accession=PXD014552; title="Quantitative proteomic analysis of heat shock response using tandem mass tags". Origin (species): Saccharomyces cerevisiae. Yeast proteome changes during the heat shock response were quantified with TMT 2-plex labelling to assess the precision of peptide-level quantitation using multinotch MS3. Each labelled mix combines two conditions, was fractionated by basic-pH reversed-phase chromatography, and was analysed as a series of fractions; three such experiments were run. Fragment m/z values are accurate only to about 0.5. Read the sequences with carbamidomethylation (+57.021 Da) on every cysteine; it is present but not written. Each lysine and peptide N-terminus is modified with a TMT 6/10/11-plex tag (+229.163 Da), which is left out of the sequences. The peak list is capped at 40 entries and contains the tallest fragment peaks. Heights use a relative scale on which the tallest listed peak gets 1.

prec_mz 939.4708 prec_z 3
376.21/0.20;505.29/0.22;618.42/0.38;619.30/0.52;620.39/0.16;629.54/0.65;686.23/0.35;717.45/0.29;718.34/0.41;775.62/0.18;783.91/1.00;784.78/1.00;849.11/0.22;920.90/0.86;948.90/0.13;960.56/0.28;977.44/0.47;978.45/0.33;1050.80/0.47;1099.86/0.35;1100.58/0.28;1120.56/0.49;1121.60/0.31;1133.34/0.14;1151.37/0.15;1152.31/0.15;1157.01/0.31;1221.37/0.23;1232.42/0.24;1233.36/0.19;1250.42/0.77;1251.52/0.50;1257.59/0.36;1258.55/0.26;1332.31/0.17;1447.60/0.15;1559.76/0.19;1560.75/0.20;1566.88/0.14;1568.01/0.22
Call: CNDVSGDSSVPVLHCNEVIEK 99%
Explained intensity: 77%
Cleavages seen: 12 of 20
Precursor neutral mass: 2815.391 Da
Matched peaks:
376.21/0.20 [y1+];505.29/0.22 [y2+];618.42/0.38 [y3+];619.30/0.52 [b3+];620.39/0.16 [b3+ 13C];629.54/0.65 [y8++];686.23/0.35 [?];717.45/0.29 [y4+];718.34/0.41 [b4+];775.62/0.18 [?];783.91/1.00 [y11++];784.78/1.00 [?];849.11/0.22 [b14++];920.90/0.86 [y14++];948.90/0.13 [?];960.56/0.28 [y6+];977.44/0.47 [b7+];978.45/0.33 [b7+ 13C];1050.80/0.47 [b17++];1099.86/0.35 [y18++ or b18++];1100.58/0.28 [?];1120.56/0.49 [y7+];1121.60/0.31 [y7+ 13C];1133.34/0.14 [?];1151.37/0.15 [b9+];1152.31/0.15 [?];1157.01/0.31 [y19++ or b19++];1221.37/0.23 [b20++];1232.42/0.24 [?];1233.36/0.19 [?];1250.42/0.77 [b10+];1251.52/0.50 [b10+ 13C];1257.59/0.36 [y8+];1258.55/0.26 [y8+ 13C];1332.31/0.17 [?];1447.60/0.15 [?];1559.76/0.19 [b13+];1560.75/0.20 [b13+ 13C];1566.88/0.14 [y11+];1568.01/0.22 [?]